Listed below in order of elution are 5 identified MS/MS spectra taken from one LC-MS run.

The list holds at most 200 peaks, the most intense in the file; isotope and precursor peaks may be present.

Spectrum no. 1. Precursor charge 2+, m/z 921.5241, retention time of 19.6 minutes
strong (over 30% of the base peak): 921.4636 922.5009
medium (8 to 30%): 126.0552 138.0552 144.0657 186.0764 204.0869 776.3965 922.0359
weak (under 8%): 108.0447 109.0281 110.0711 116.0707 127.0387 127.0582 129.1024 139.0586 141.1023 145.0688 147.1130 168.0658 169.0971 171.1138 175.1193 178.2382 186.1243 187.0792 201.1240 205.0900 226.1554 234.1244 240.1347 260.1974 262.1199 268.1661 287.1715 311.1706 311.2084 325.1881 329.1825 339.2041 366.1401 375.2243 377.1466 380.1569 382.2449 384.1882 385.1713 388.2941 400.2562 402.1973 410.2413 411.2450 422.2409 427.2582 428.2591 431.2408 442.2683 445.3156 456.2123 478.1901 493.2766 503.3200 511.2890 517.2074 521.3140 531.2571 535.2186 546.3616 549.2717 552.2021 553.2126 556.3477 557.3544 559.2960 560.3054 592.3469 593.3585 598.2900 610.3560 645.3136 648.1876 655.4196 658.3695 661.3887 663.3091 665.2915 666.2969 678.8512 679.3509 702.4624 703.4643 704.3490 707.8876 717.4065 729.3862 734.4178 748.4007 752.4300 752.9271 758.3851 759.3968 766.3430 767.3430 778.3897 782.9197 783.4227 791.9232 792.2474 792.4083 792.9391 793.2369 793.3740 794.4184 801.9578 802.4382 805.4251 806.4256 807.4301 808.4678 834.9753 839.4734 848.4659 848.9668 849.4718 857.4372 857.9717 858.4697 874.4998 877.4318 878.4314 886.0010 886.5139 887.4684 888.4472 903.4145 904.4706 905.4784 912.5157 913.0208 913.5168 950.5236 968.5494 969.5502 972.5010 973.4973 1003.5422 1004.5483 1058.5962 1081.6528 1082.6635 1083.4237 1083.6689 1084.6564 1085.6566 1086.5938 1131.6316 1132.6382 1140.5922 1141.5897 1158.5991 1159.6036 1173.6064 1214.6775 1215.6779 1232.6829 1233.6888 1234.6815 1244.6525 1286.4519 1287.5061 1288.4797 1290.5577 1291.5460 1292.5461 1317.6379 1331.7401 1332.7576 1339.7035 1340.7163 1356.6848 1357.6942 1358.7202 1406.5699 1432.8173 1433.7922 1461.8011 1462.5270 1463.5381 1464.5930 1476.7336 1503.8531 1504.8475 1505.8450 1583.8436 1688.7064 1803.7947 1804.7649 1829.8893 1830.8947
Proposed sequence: APAVATVTKEGDAKKDLK (near certain, 99%)
Annotated peaks: [(339.20, "b4"), (240.13, "b3"), (129.10, "y1-H2O"), (1232.68, "y11"), (913.02, "parent-NH3²⁺"), (1233.69, "y11+i"), (1504.85, "y14+i"), (311.21, "a4"), (912.52, "parent-H2O²⁺"), (169.10, "b2"), (1003.54, "y9"), (848.97, "b17²⁺+i"), (410.24, "b5"), (260.20, "y2"), (1131.63, "y10"), (1503.85, "y14"), (1432.82, "y13"), (702.46, "y6"), (1331.74, "y12"), (791.92, "b16²⁺"), (592.35, "b7-H2O"), (874.50, "y8"), (375.22, "y3"), (913.52, "parent-NH3²⁺+i"), (503.32, "y4"), (141.10, "a2"), (752.43, "y14²⁺"), (849.47, "b17²⁺+2i"), (1132.64, "y10+i"), (1004.55, "y9+i"), (382.24, "a5"), (493.28, "b6-H2O"), (848.47, "b17²⁺"), (511.29, "b6"), (752.93, "y14²⁺+i"), (1140.59, "b12"), (1234.68, "y11+2i"), (801.96, "y15²⁺"), (968.55, "b10"), (147.11, "y1"), (886.00, "y17²⁺"), (1141.59, "b12+i"), (782.92, "b16-H2O²⁺"), (1214.68, "y11-H2O"), (783.42, "b16-H2O²⁺+i"), (1215.68, "y11-H2O+i"), (610.36, "b7"), (1505.85, "y14+2i"), (734.42, "b15²⁺"), (839.47, "b17-H2O²⁺"), (703.46, "y6+i"), (950.52, "b10-H2O"), (411.25, "b5+i"), (969.55, "b10+i")]

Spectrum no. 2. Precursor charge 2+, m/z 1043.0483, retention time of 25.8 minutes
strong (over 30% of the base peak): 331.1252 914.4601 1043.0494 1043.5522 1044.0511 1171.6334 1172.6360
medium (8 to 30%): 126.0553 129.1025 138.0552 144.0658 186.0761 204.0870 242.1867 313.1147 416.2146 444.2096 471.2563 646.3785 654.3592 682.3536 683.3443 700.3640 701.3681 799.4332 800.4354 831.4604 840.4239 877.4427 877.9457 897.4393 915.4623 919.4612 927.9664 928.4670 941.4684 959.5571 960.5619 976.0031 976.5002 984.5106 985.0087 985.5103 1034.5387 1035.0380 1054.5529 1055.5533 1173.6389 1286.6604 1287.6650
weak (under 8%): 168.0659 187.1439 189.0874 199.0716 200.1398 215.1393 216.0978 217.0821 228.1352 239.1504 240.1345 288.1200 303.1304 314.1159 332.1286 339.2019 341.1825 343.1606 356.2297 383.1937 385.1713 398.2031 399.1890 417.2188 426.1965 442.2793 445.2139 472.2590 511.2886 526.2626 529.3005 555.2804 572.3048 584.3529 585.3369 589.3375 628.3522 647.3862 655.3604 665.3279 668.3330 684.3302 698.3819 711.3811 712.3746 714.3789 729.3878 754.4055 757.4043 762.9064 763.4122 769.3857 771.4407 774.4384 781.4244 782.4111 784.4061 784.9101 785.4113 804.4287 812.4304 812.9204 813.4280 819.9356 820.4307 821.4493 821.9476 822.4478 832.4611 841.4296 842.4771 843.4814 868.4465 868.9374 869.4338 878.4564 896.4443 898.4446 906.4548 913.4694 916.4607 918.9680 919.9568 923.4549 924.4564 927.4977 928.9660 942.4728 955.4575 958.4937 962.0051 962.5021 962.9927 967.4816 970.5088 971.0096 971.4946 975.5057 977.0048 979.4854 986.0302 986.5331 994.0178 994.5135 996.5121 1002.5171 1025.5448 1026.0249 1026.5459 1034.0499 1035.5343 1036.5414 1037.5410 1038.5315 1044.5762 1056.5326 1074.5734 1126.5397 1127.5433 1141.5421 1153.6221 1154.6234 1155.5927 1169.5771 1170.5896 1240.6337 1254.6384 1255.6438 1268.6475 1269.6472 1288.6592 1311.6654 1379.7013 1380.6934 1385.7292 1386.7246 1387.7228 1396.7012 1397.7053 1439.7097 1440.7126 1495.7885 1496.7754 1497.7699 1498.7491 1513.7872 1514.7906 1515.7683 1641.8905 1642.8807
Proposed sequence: DTNLKQVDPDKGQKGETIV (near certain, 99%)
Annotated peaks: [(1043.55, "parent²⁺+i"), (331.13, "b3"), (1171.63, "y11"), (914.46, "b8"), (1043.05, "parent²⁺"), (1044.05, "parent²⁺+2i"), (1172.64, "y11+i"), (700.36, "b6"), (444.21, "b4"), (915.46, "b8+i"), (985.01, "b18²⁺+i"), (799.43, "b7"), (313.11, "b3-H2O"), (1034.54, "parent-NH3²⁺"), (959.56, "y9"), (1035.04, "parent-NH3²⁺+i"), (984.51, "b18²⁺"), (985.51, "b18²⁺+2i"), (646.38, "y6"), (654.36, "int(PDKGQK)"), (416.21, "a4"), (1286.66, "y12"), (877.95, "b16²⁺+i"), (683.34, "b6-NH3"), (682.35, "b6-H2O"), (800.44, "b7+i"), (701.37, "b6+i"), (471.26, "int(KQVD)"), (897.44, "b8-NH3"), (927.97, "b17²⁺"), (928.47, "b17²⁺+i"), (960.56, "y9+i"), (1173.64, "y11+2i"), (976.00, "b18-NH3²⁺"), (1287.67, "y12+i"), (877.44, "b16²⁺"), (831.46, "y8"), (976.50, "b18-NH3²⁺+i"), (242.19, "int(LK)"), (332.13, "b3+i"), (1496.78, "y14-NH3"), (1514.79, "y14+i"), (1497.77, "y14-NH3+i"), (217.08, "b2"), (1385.73, "y13"), (1126.54, "b10"), (784.91, "b14²⁺+i"), (1386.72, "y13+i"), (1153.62, "y11-H2O"), (1034.05, "parent-H2O²⁺"), (784.41, "b14²⁺"), (821.95, "y15²⁺+i"), (303.13, "a3"), (526.26, "int(PDKGQ)"), (1513.79, "y14"), (1035.53, "parent-NH3²⁺+2i"), (199.07, "b2-H2O"), (445.21, "b4+i"), (555.28, "b5-NH3"), (1154.62, "y11-H2O+i"), (200.14, "int(NL-CO)"), (341.18, "int(PDK)"), (928.97, "b17²⁺+2i"), (1268.65, "y12-H2O"), (1269.65, "y12-H2O+i"), (572.30, "b5"), (356.23, "int(NLK)"), (1127.54, "b10+i"), (1642.88, "y15+i"), (655.36, "int(PDKGQK)+i"), (782.41, "b7-NH3"), (647.39, "y6+i"), (975.51, "b18-H2O²⁺"), (813.43, "b15²⁺+i"), (918.97, "b17-H2O²⁺"), (1440.71, "b13+i"), (228.14, "int(NL)"), (896.44, "b8-H2O"), (821.45, "y15²⁺"), (832.46, "y8+i"), (398.20, "int(PDKG)"), (1439.71, "b13"), (916.46, "b8+2i"), (785.41, "b14²⁺+2i"), (426.20, "b4-H2O"), (977.00, "b18-NH3²⁺+2i"), (898.44, "b8-NH3+i"), (288.12, "int(GET)"), (472.26, "int(KQVD)+i"), (1254.64, "b11"), (812.92, "b15²⁺"), (215.14, "int(TI)"), (1641.89, "y15"), (417.22, "a4+i"), (442.28, "int(KGQK)"), (781.42, "b7-H2O"), (1074.57, "y10"), (1288.66, "y12+2i"), (189.09, "a2"), (1495.79, "y14-H2O"), (187.14, "int(TI-CO)"), (822.45, "y15²⁺+2i"), (771.44, "a7"), (757.40, "y14²⁺"), (1255.64, "b11+i"), (343.16, "int(QVD)"), (314.12, "b3-H2O+i"), (1311.67, "b12"), (1387.72, "y13+2i"), (216.10, "int(TN)"), (774.44, "y7")]

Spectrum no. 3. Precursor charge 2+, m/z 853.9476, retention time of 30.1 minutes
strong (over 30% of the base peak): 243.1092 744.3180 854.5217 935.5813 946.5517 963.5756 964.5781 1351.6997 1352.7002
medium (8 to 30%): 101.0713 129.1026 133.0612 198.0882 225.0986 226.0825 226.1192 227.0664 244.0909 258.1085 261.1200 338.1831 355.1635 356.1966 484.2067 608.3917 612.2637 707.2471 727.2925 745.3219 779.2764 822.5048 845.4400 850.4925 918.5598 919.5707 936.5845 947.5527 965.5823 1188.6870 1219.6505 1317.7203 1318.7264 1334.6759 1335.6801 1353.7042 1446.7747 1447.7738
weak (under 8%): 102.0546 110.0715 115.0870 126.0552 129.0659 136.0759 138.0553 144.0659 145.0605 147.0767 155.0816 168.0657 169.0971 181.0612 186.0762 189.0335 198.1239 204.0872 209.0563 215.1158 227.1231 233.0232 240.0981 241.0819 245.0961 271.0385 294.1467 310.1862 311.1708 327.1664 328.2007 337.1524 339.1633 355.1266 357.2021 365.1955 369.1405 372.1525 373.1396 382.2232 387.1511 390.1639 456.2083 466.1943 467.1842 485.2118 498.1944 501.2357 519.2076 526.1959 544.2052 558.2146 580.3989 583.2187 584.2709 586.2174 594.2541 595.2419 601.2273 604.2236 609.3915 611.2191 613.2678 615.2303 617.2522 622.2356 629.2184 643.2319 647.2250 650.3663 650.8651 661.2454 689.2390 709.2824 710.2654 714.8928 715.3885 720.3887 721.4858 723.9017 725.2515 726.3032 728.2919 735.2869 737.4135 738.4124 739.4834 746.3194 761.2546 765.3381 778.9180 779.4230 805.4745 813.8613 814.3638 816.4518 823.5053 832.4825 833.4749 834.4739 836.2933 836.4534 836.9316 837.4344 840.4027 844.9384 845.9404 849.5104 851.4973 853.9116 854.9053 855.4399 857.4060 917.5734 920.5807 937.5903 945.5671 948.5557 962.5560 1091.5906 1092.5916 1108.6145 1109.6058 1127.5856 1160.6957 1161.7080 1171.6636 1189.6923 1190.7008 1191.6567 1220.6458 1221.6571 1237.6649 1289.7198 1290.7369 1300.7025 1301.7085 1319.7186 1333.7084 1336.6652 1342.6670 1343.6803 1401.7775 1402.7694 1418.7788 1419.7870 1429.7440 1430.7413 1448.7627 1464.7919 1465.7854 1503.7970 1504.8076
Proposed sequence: QNIPQRLLPQEEQN (near certain, 99%)
Annotated peaks: [(963.58, "b8"), (243.11, "b2"), (964.58, "b8+i"), (744.32, "y6"), (935.58, "a8"), (1351.70, "y11"), (1352.70, "y11+i"), (946.55, "b8-NH3"), (936.58, "a8+i"), (226.12, "int(PQ)"), (484.21, "int(PQEE)"), (947.55, "b8-NH3+i"), (355.16, "int(PQE)"), (745.32, "y6+i"), (727.29, "y6-NH3"), (244.09, "y2-NH3"), (612.26, "int(PQEEQ)"), (226.08, "b2-NH3"), (356.20, "b3"), (1334.68, "y11-NH3"), (225.10, "b2-H2O"), (261.12, "y2"), (850.49, "b7"), (1447.77, "b12+i"), (1335.68, "y11-NH3+i"), (338.18, "b3-H2O"), (1446.77, "b12"), (1353.70, "y11+2i"), (1317.72, "b11"), (965.58, "b8+2i"), (133.06, "y1"), (1188.69, "b10"), (1318.73, "b11+i"), (258.11, "int(QE)"), (101.07, "a1"), (845.44, "parent-NH3²⁺"), (608.39, "int(PQRLL)"), (240.10, "int(QE-H2O)"), (851.50, "b7+i"), (369.14, "int(QEE-H2O)"), (945.57, "b8-H2O"), (1189.69, "b10+i"), (737.41, "b6"), (728.29, "y6-NH3+i"), (387.15, "int(QEE)"), (1419.79, "a12+i"), (1418.78, "a12"), (485.21, "int(PQEE)+i"), (613.27, "int(PQEEQ)+i"), (1300.70, "b11-NH3"), (844.94, "parent-H2O²⁺"), (726.30, "y6-H2O"), (1160.70, "a10"), (937.59, "a8+2i"), (1429.74, "b12-NH3"), (1430.74, "b12-NH3+i"), (948.56, "b8-NH3+2i"), (339.16, "b3-NH3"), (1301.71, "b11-NH3+i"), (519.21, "y4"), (845.94, "parent-NH3²⁺+i"), (746.32, "y6+2i"), (1465.79, "y12+i"), (1161.71, "a10+i"), (198.12, "int(PQ-CO)"), (738.41, "b6+i"), (1319.72, "b11+2i"), (857.41, "y7"), (357.20, "b3+i"), (650.37, "b11-H2O²⁺"), (609.39, "int(PQRLL)+i"), (1464.79, "y12"), (1171.66, "b10-NH3"), (328.20, "a3"), (215.12, "a2"), (372.15, "y3-H2O"), (779.42, "b13-H2O²⁺+i"), (390.16, "y3"), (650.87, "b11-H2O²⁺+i"), (382.22, "int(PQR)"), (778.92, "b13-H2O²⁺"), (373.14, "y3-NH3"), (245.10, "y2-NH3+i"), (227.12, "int(PQ)+i"), (1190.70, "b10+2i"), (102.05, "imm E"), (337.15, "int(PQE-H2O)"), (832.48, "b7-H2O")]

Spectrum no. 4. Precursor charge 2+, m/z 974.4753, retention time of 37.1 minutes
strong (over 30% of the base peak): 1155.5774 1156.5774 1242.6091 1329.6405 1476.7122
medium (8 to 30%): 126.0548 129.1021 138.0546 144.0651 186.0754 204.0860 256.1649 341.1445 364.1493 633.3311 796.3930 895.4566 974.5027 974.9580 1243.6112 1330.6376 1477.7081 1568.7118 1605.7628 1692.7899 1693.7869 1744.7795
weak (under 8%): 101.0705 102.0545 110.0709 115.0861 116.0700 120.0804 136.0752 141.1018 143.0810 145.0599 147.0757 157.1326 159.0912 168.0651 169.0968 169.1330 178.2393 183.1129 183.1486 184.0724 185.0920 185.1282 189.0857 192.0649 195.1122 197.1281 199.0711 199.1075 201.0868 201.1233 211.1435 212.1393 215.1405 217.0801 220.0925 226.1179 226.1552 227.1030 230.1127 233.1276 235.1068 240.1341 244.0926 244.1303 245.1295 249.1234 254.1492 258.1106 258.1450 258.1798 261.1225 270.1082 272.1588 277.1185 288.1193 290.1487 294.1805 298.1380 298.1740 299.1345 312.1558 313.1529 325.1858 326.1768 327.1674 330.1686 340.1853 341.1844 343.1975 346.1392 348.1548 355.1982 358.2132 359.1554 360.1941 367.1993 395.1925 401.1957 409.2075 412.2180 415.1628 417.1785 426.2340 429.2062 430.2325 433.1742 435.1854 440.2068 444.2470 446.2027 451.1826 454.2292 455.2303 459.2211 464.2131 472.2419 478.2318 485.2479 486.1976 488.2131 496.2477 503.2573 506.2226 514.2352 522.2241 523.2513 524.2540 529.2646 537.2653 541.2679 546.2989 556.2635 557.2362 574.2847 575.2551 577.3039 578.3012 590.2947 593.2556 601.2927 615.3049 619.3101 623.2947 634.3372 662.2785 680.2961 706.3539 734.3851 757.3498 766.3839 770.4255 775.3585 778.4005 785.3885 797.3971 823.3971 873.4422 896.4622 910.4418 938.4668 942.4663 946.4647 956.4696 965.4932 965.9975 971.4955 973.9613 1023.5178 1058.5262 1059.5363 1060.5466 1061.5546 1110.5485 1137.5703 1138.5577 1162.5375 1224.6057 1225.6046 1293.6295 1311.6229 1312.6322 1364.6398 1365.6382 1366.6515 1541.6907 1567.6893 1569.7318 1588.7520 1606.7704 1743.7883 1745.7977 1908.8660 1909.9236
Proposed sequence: AAISEFSSPYVYSRGLSGG (near certain, 99%)
Annotated peaks: [(1155.58, "y11"), (1329.64, "y13"), (1242.61, "y12"), (1156.58, "y11+i"), (1476.71, "y14"), (796.39, "y8"), (1330.64, "y13+i"), (1477.71, "y14+i"), (1243.61, "y12+i"), (633.33, "y7"), (895.46, "y9"), (1692.79, "y16"), (1605.76, "y15"), (256.16, "b3"), (1693.79, "y16+i"), (364.15, "int(SEF)"), (217.08, "int(SE)"), (325.19, "b4-H2O"), (1058.53, "y10"), (797.40, "y8+i"), (201.12, "int(IS)"), (343.20, "b4"), (1606.77, "y15+i"), (312.16, "int(ISE-H2O)"), (472.24, "b5"), (896.46, "y9+i"), (120.08, "imm F"), (454.23, "b5-H2O"), (601.29, "b6-H2O"), (143.08, "b2"), (136.08, "imm Y"), (546.30, "y6"), (183.11, "int(IS-H2O)"), (240.13, "int(GLS-H2O)"), (523.25, "int(PYVY)"), (619.31, "b6"), (346.14, "int(SEF-H2O)"), (1138.56, "y11-NH3"), (1059.54, "y10+i"), (199.07, "int(SE-H2O)"), (1137.57, "y11-H2O"), (1224.61, "y12-H2O"), (261.12, "int(PY)"), (1312.63, "y13-H2O+i"), (1311.62, "y13-H2O"), (258.15, "int(GLS)"), (272.16, "int(AIS)"), (115.09, "a2"), (634.34, "y7+i"), (185.09, "int(SP)"), (348.15, "int(SPY)"), (254.15, "int(AIS-H2O)"), (330.17, "int(ISE)"), (444.25, "a5"), (775.36, "b8-H2O"), (435.19, "int(SSPY)"), (102.05, "imm E"), (766.38, "int(PYVYSR)"), (277.12, "int(EF)"), (1060.55, "y10+2i"), (360.19, "int(PYV)"), (1225.60, "y12-H2O+i"), (524.25, "int(PYVY)+i"), (185.13, "int(AI)"), (1061.55, "y10+3i"), (233.13, "int(PY-CO)"), (220.09, "y3"), (455.23, "b5-H2O+i"), (451.18, "int(SEFS)"), (235.11, "int(FS)"), (249.12, "int(EF-CO)"), (189.09, "int(SE-CO)"), (145.06, "int(SG)"), (157.13, "int(AI-CO)")]

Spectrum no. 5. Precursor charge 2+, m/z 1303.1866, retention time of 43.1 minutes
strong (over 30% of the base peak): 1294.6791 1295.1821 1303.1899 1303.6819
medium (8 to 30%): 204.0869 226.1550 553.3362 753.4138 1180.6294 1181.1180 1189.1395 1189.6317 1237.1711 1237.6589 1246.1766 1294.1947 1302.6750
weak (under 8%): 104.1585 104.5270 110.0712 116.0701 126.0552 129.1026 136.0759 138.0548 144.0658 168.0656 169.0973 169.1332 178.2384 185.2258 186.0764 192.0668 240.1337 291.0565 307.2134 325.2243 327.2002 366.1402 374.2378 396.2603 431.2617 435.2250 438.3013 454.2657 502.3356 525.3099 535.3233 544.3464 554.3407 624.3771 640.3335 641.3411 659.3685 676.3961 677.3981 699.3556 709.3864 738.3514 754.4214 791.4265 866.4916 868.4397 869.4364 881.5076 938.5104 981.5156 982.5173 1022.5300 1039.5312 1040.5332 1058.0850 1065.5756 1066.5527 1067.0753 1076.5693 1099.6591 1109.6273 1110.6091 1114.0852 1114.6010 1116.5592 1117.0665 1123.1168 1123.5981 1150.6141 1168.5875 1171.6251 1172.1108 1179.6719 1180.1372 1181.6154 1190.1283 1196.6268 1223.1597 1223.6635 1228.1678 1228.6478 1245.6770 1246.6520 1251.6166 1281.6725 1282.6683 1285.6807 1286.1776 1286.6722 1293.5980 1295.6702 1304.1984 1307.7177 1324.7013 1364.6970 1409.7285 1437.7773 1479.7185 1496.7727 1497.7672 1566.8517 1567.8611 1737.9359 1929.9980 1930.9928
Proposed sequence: DLPKVAEDLKSQLETFDSSKKLN (near certain, 99%)
Annotated peaks: [(1303.68, "parent²⁺+i"), (1303.19, "parent²⁺"), (1294.68, "parent-NH3²⁺"), (1295.18, "parent-NH3²⁺+i"), (1237.17, "b22²⁺"), (1180.63, "b21²⁺"), (226.16, "int(PK)"), (1189.63, "y21²⁺+i"), (1189.14, "y21²⁺"), (1246.18, "y22²⁺+i"), (553.34, "b5"), (1294.19, "parent-H2O²⁺"), (753.41, "b7"), (676.40, "y6"), (1245.68, "y22²⁺"), (1228.65, "b22-NH3²⁺"), (1228.17, "b22-H2O²⁺"), (868.44, "b8"), (1496.77, "y13"), (1109.63, "b10"), (374.24, "y3"), (640.33, "int(PKVAED)"), (1168.59, "y10"), (1171.63, "b21-H2O²⁺"), (1039.53, "y9"), (1180.14, "y21-H2O²⁺"), (1737.94, "y15"), (1930.00, "b17"), (624.38, "b6"), (791.43, "y7"), (325.22, "int(PKV)"), (396.26, "int(PKVA)"), (1497.77, "y13+i"), (1281.67, "y11"), (754.42, "b7+i"), (1437.78, "b13"), (1172.11, "b21-NH3²⁺"), (431.26, "int(SSKK)"), (1040.53, "y9+i"), (869.44, "b8+i"), (1324.70, "b12"), (535.32, "b5-H2O"), (1117.07, "b20²⁺+i"), (502.34, "y4"), (659.37, "y6-NH3"), (981.52, "b9"), (938.51, "y8"), (1930.99, "b17+i"), (1409.73, "y12"), (1190.13, "y21²⁺+2i"), (554.34, "b5+i"), (1567.86, "b14+i"), (1566.85, "b14"), (1479.72, "y13-NH3"), (982.52, "b9+i"), (1022.53, "y9-NH3"), (1076.57, "y19²⁺"), (454.27, "b4"), (1282.67, "y11+i"), (1116.56, "b20²⁺"), (677.40, "y6+i"), (641.34, "int(PKVAED)+i")]

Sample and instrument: Origin (species): Diaphorina citri. Which protease was used? None; the peptides were measured undigested. Spectra from Orbitrap Fusion Lumos.